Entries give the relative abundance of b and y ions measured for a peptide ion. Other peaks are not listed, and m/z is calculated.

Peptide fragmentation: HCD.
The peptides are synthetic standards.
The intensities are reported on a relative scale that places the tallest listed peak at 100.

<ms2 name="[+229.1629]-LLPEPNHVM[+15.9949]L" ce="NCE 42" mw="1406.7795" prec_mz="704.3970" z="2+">
<mz>279.137 343.254 378.206 456.338 515.265 515.798 553.391 565.332 629.308 682.434 726.360 779.486 893.529 1030.588</mz>
<abundance>7 63 2 100 3 14 4 2 2 73 1 3 54 2</abundance>
<annotation>"y2" "b1" "y3" "b2" "y4" "b7^2+" "b3" "b8^2+" "y5" "b4" "y6" "b5" "b6" "b7"</annotation>
</ms2>

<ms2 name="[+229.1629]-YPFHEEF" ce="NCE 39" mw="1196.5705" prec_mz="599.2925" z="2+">
<mz>166.086 387.710 393.234 452.232 490.286 516.753 561.230 637.355 774.414 805.352</mz>
<abundance>10 34 30 23 10 9 3 100 6 2</abundance>
<annotation>"y1" "b4^2+" "b1" "b5^2+" "b2" "b6^2+" "y4" "b3" "b4" "y6"</annotation>
</ms2>

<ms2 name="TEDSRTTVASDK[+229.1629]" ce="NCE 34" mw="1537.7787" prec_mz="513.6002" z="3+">
<mz>231.098 289.671 376.276 396.180 491.303 578.335 597.338 649.372 654.852 719.373 748.440 791.353 890.421 961.458</mz>
<abundance>26 12 48 8 45 72 26 48 100 20 7 25 16 9</abundance>
<annotation>"b2" "y3^2+" "y1" "b7^2+" "y2" "y3" "y9^2+" "y4" "y10^2+" "y11^2+" "y5" "b7" "b8" "b9"</annotation>
</ms2>

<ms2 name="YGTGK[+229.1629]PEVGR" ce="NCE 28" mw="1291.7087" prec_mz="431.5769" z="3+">
<mz>175.119 221.092 279.156 331.209 457.785 486.295 536.819 557.304 565.330 736.419</mz>
<abundance>20 21 44 15 13 36 54 100 74 8</abundance>
<annotation>"y1" "b2" "y5^2+" "y3" "y6^2+" "y7^2+" "y8^2+" "y5" "y9^2+" "b5"</annotation>
</ms2>

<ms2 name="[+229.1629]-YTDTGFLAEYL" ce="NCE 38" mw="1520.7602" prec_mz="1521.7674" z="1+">
<mz>295.165 393.234 494.281 609.308 710.356 767.377 913.467 914.446 1027.530 1098.567 1227.609</mz>
<abundance>2 42 16 100 24 60 2 59 28 14 7</abundance>
<annotation>"y2" "b1" "b2" "b3" "b4" "b5" "y8" "b6" "b7" "b8" "b9"</annotation>
</ms2>

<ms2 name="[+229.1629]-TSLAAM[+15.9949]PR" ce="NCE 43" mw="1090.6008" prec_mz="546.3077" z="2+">
<mz>175.119 272.172 331.218 418.250 531.334 561.281 602.371 673.408 820.444</mz>
<abundance>28 53 24 30 54 2 100 100 2</abundance>
<annotation>"y1" "y2" "b1" "b2" "b3" "y5" "b4" "b5" "b6"</annotation>
</ms2>

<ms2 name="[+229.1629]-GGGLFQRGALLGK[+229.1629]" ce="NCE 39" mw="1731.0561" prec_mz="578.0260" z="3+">
<mz>273.694 287.192 344.213 376.276 401.235 433.297 472.316 473.277 501.788 514.319 536.345 537.306 546.381 593.848 609.880 650.390 659.465 661.387 666.422 678.901 694.932 723.443 730.502 945.547 1186.689</mz>
<abundance>2 10 4 24 15 100 7 37 7 67 5 9 65 13 4 10 22 37 2 6 2 9 8 1 1</abundance>
<annotation>"y3^2+" "b1" "b2" "y1" "b3" "y2" "y7^2+" "b7^2+" "b8^2+" "b4" "y8^2+" "b9^2+" "y3" "b10^2+" "y9^2+" "b11^2+" "y4" "b5" "y10^2+" "b12^2+" "y11^2+" "y12^2+" "y5" "b7" "b10"</annotation>
</ms2>

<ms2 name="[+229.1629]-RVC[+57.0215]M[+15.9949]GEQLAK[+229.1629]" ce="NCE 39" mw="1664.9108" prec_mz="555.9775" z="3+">
<mz>193.639 224.160 243.174 323.189 376.276 386.271 425.217 447.313 485.340 489.739 511.281 553.768 560.397 610.310 645.370 645.828 688.456 817.498 874.520 978.470 1106.528 1290.650</mz>
<abundance>5 2 1 4 47 4 2 100 2 15 1 24 48 7 2 2 19 2 6 2 2 2</abundance>
<annotation>"b1^2+" "y2^2+" "b2^2+" "b3^2+" "y1" "b1" "b5^2+" "y2" "b2" "b6^2+" "y7^2+" "b7^2+" "y3" "b8^2+" "b3" "b9^2+" "y4" "y5" "y6" "b6" "b7" "b9"</annotation>
</ms2>

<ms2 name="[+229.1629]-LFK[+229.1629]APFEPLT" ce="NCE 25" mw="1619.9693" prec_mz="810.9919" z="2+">
<mz>233.150 330.202 343.254 490.323 581.873 646.394 694.921 703.366 751.463 774.403 847.581 918.618 1162.739 1278.729 1291.781</mz>
<abundance>1 21 7 3 11 100 19 7 83 5 5 12 4 4 23</abundance>
<annotation>"y2" "y3" "b1" "b2" "b6^2+" "b7^2+" "b8^2+" "y6" "b9^2+" "y7" "b3" "b4" "b6" "y9" "b7"</annotation>
</ms2>

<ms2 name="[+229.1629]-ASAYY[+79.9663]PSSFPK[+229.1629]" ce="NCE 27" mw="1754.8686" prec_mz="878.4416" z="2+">
<mz>301.207 376.276 388.239 459.276 473.328 620.397 622.340 707.429 728.342 794.461 865.369 891.514 1049.454 1134.543 1136.486 1283.555 1297.607 1368.644 1380.607 1455.676</mz>
<abundance>26 8 20 31 100 15 20 7 2 1 46 48 2 7 2 12 10 4 1 7</abundance>
<annotation>"b1" "y1" "b2" "b3" "y2" "y3" "b4" "y4" "y10^2+" "y5" "b5" "y6" "b7" "y7" "b8" "b9" "y8" "y9" "b10" "y10"</annotation>
</ms2>